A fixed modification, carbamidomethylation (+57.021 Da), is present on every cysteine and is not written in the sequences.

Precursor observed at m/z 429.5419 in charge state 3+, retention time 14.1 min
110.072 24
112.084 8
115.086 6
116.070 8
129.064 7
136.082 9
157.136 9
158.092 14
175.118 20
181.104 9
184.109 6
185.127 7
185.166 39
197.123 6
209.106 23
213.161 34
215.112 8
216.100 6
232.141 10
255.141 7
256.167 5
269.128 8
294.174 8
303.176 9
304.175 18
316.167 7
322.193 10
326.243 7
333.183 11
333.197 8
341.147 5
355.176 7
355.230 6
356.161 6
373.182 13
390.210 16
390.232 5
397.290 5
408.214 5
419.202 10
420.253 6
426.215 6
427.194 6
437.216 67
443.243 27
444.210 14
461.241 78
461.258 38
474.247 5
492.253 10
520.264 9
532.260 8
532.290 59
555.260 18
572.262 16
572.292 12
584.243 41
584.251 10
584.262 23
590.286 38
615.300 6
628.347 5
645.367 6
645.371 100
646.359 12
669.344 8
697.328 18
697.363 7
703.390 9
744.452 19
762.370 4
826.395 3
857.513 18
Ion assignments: {"175.12": "y1 +R", "232.14": "y2 +G", "333.18": "y3 +T", "461.24": "y4 +Q", "590.29": "y5 +E", "703.39": "y6 +L", "209.11": "b2 +HA", "322.19": "b3 +L", "437.22": "b4 +D", "584.25": "b5 +M(ox)", "697.33": "b6 +L", "826.40": "b7 +E", "158.09": "y1-NH3", "215.11": "y2-NH3", "316.17": "y3-NH3", "443.24": "y4-H2O", "444.21": "y4-NH3", "572.29": "y5-H2O", "304.18": "b3-H2O", "419.20": "b4-H2O", "762.37": "b7-CH4SO", "181.10": "a2", "669.34": "a6", "408.21": "prec-CH4SO^3", "110.07": "immonium H", "112.08": "immonium R-NH3"}
Suggested sequence: HALDM(ox)LEQTGR (0.99)
Theoretical neutral mass: 1285.6085 Da
Precursor mass error: -3.6 ppm
Bond coverage: 9 of 10
Order not fixed by the main ion series: H1-A2

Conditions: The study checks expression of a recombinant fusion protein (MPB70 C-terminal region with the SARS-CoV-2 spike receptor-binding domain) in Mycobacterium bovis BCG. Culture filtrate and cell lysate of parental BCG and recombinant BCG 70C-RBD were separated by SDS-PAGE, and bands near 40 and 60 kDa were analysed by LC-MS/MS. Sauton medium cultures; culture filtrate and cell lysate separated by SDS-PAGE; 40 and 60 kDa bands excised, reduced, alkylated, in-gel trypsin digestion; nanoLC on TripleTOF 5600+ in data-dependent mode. Recorded for this sample: organism: Mycobacterium bovis BCG; medium: Sauton medium; extract: SDS-PAGE gel band, in-gel trypsin digest. The proteins were cleaved with trypsin. Which instrument? TripleTOF 5600.